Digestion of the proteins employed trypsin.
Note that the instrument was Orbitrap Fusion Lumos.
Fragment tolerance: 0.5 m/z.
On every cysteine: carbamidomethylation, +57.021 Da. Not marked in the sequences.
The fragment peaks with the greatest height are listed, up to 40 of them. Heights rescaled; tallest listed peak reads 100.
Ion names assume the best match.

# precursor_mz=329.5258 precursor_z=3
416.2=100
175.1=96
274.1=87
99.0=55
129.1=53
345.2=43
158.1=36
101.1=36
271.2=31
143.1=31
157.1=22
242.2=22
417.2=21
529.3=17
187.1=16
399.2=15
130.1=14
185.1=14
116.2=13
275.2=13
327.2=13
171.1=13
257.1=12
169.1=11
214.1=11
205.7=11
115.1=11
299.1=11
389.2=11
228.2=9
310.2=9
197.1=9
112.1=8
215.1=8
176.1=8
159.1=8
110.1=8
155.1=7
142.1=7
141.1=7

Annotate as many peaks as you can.
* 175.1 = y1
* 274.1 = y2
* 389.2 = y3
* 345.2 = y6(2+)
* 299.1 = b3
* 157.1 = y1-H2O
* 257.1 = y2-NH3
* 214.1 = a2
* 271.2 = a3
* 242.2 = b2 or b5(2+)

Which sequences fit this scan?
LKGIADDVR
Match confidence: very high, 98%